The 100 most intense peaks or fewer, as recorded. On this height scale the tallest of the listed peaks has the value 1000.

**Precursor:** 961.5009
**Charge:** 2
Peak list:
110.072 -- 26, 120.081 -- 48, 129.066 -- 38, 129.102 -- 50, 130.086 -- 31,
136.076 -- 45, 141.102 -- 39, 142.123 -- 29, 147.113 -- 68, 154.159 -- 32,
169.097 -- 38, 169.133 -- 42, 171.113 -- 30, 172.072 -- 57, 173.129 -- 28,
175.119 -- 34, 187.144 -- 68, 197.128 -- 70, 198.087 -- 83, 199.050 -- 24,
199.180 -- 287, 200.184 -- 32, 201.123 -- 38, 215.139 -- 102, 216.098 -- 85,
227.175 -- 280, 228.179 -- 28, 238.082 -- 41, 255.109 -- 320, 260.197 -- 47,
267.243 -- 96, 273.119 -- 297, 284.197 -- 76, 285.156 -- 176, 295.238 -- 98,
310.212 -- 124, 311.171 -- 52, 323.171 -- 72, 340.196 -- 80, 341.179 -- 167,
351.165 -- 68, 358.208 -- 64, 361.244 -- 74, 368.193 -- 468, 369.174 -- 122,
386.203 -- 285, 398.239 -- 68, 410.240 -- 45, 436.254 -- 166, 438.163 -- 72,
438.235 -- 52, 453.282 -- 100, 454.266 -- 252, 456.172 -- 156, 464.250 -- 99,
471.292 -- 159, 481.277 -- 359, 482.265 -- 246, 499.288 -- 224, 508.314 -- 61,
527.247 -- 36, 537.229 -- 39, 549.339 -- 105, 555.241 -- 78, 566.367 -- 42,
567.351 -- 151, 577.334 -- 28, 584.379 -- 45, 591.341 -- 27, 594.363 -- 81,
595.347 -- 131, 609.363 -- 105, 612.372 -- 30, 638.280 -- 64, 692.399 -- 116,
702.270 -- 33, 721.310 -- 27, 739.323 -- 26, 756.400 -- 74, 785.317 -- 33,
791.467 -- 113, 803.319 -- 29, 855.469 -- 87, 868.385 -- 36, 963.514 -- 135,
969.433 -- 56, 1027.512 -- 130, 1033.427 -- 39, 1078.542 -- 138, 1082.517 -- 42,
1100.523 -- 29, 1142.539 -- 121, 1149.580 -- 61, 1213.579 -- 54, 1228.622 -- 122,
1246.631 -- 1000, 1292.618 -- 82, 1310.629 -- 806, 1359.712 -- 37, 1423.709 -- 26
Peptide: ILGNTIPADGDVM[Oxidation]TFTLK
Reliability: confident
Formula: C85H140N20O28S; Error: +0.3 ppm; Bonds covered: 15 of 17; Observed mass: 1920.987 Da
What each peak is: 147.11 = y1 | 260.20 = y2 | 361.24 = y3 | 508.31 = y4 | 609.36 = y5 | 756.40 = y6 | 855.47 = y7 | 1027.51 = y9 | 1142.54 = y10 | 1213.58 = y11 | 1310.63 = y12 | 1423.71 = y13 | 227.18 = b2 | 284.20 = b3 | 398.24 = b4 | 499.29 = b5 | 612.37 = b6 | 129.10 = y1-H2O | 130.09 = y1-NH3 | 791.47 = y7-CH4SO | 963.51 = y9-CH4SO | 1078.54 = y10-CH4SO | 1246.63 = y12-CH4SO | 1292.62 = y12-H2O | 1359.71 = y13-CH4SO | 481.28 = b5-H2O | 482.27 = b5-NH3 | 594.36 = b6-H2O | 595.35 = b6-NH3 | 692.40 = b7-NH3 | 1149.58 = b12-NH3 | 199.18 = a2 | 471.29 = a5 | 584.38 = a6 | 255.11 = internal GNT-H2O | 273.12 = internal GNT | 285.16 = internal LGN | 386.20 = internal LGNT | 456.17 = internal PADGD | 555.24 = internal PADGDV | 120.08 = F immonium | 200.18 = a2 isotope | 228.18 = b2 isotope

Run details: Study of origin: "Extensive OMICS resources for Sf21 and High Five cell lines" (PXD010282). Species listed for the study: Spodoptera frugiperda and Trichoplusia ni. Recorded for this sample: strain: Sf21; material: cells; extract: tryptic peptides, high pH reversed-phase prefractionated; method: MaxQuant Andromeda peak list, HCD FTMS. Protease used: trypsin. Fragments with a clear isotope pattern were recalculated as singly charged ions.